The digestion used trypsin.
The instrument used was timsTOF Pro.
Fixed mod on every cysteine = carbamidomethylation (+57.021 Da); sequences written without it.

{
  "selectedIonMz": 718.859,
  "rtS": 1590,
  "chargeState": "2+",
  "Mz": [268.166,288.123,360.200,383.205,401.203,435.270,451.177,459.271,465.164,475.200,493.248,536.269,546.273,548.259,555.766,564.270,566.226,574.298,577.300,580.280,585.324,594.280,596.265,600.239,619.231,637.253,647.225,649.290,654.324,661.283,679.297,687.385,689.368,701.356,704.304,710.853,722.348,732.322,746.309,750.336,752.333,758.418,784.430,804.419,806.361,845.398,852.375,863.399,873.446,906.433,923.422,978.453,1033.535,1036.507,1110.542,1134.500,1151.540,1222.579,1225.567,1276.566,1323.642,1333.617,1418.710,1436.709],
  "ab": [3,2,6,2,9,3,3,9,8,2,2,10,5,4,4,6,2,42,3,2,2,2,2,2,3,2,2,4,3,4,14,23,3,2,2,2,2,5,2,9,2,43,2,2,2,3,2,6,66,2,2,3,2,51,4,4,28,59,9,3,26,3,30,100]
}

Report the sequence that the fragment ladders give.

The precursor m/z of 718.859 at charge 2+ translates to a neutral mass of 1435.703 Da.

y-ion ladder, read starting at the C-terminus, from H2O plus a proton (19.018):
y 360.200: +341.182 = a gap of unknown composition
y 459.271: +99.071 = V
y 574.298: +115.027 = D
y 687.385: +113.087 = L/I
y 758.418: +71.033 = A
y 873.446: +115.028 = D
y 1036.507: +163.061 = Y
y 1151.540: +115.033 = D
y 1222.579: +71.039 = A
y 1323.642: +101.063 = T
Subtracting the last y ion from MH+: 113.07 = L/I

b series, read from the N-terminus, starting from a proton (1.007):
b 401.203: +400.196 = a gap of unknown composition
b 564.270: +163.067 = Y
b 679.297: +115.027 = D
b 750.336: +71.039 = A
b 978.453: +228.117 = a gap (could be D + L/I, or E + V, in either order)

So far the sequence reads LTADYDALDV[341.182], with masses in place of the unread parts. Mass does not tell L from I, so L stands for either.

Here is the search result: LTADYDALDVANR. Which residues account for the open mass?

341.182: ANR, 341.181 by calculation
Peptide mass: 1435.694 Da (calculated).

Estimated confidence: 0.99
Fragment matches: y3 360.200; y4 459.271; y5 574.298; y6 687.385; y7 758.418; y8 873.446; y9 1036.507; y10 1151.540; y11 1222.579; y12 1323.642; b4 401.203; b5 564.270; b6 679.297; b7 750.336; b9 978.453; y10-NH3 1134.500; b3-H2O 268.166; b6-H2O 661.283; b7-H2O 732.322; b8-H2O 845.398; precursor 1436.709; int TAD 288.123; int ADYD 465.164